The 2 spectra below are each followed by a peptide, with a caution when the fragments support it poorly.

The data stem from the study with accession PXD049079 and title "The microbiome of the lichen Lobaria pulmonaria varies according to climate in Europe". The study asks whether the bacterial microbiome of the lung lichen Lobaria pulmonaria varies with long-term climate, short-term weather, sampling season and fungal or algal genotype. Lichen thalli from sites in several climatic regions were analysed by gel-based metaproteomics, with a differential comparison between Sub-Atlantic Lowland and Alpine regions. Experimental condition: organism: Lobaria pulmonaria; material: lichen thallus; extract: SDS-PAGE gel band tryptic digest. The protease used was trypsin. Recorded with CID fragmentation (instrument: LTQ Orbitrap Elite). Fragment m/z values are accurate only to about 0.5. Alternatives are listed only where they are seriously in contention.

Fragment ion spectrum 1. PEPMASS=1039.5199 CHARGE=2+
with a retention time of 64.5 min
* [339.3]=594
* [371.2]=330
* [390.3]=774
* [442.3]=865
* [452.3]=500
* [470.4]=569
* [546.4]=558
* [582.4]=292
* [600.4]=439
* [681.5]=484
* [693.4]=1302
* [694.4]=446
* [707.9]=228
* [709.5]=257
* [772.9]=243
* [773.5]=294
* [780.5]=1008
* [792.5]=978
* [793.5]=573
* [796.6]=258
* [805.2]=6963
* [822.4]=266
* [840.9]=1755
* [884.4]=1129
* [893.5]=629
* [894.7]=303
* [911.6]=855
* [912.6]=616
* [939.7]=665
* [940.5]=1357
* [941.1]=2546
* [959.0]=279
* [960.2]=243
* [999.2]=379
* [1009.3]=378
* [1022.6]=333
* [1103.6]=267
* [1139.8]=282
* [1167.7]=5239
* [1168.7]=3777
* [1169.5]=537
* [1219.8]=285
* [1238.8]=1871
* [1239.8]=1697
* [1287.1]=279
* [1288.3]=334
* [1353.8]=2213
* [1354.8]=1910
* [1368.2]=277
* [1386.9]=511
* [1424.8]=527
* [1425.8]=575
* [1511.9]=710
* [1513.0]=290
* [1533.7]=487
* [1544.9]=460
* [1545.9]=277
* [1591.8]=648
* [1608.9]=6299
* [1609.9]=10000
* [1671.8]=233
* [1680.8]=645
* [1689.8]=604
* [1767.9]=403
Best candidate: VVISAPSADAPMFVM(+15.99)GVNEK (0.99)
Matched peaks: 390.3 = y3, 546.4 = y5, 693.4 = y6, 792.5 = y7, 939.7 = y8, 1167.7 = y10, 1238.8 = y11, 1353.8 = y12, 1424.8 = y13, 1511.9 = y14, 1608.9 = y15, 805.2 = y15++, 840.9 = y16++, 884.4 = y17++, 940.5 = y18++, 470.4 = b5, 911.6 = b10, 1139.8 = b12, 1591.8 = y15-NH3, 452.3 = b5-H2O, 893.5 = b10-H2O, 694.4 = y6 13C, 793.5 = y7 13C, 894.7 = b10-H2O 13C, 912.6 = b10 13C, 1168.7 = y10 13C, 1239.8 = y11 13C, 1354.8 = y12 13C, 1425.8 = y13 13C, 1513.0 = y14 13C

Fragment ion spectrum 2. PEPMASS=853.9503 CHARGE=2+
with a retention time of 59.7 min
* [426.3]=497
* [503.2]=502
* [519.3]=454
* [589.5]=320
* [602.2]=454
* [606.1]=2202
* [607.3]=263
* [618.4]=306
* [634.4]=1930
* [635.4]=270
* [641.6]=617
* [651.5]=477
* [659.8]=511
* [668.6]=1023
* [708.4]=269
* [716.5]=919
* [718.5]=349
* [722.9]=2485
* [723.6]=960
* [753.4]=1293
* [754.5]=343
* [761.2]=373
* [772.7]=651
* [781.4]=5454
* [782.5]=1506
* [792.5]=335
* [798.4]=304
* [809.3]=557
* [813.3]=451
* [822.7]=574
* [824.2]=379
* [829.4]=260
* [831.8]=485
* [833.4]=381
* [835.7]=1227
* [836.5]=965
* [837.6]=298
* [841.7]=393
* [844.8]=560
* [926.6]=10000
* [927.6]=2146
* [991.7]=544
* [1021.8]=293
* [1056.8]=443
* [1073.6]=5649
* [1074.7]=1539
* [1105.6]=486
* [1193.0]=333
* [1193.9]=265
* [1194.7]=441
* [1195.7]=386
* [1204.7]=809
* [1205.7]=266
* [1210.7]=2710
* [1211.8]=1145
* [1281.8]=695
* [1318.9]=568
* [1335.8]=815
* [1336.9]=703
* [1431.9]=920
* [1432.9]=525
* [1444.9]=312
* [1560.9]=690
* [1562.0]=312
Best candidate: YVYAHFPINVNLEK (0.50) or YVYAHFPINVNIEK (0.50)
I/L variants: identical fragment masses.
Matched peaks (first sequence): 503.2 = y4, 716.5 = y6, 926.6 = y8, 1073.6 = y9, 1210.7 = y10, 606.1 = y10++, 1281.8 = y11, 641.6 = y11++, 1444.9 = y12, 722.9 = y12++, 426.3 = b3, 634.4 = b5, 781.4 = b6, 991.7 = b8, 1105.6 = b9, 1204.7 = b10, 1431.9 = b12, 1560.9 = b13, 753.4 = a6, 635.4 = b5 13C, 782.5 = b6 13C, 927.6 = y8 13C, 1074.7 = y9 13C, 1205.7 = b10 13C, 1211.8 = y10 13C, 1432.9 = b12 13C, 1562.0 = b13 13C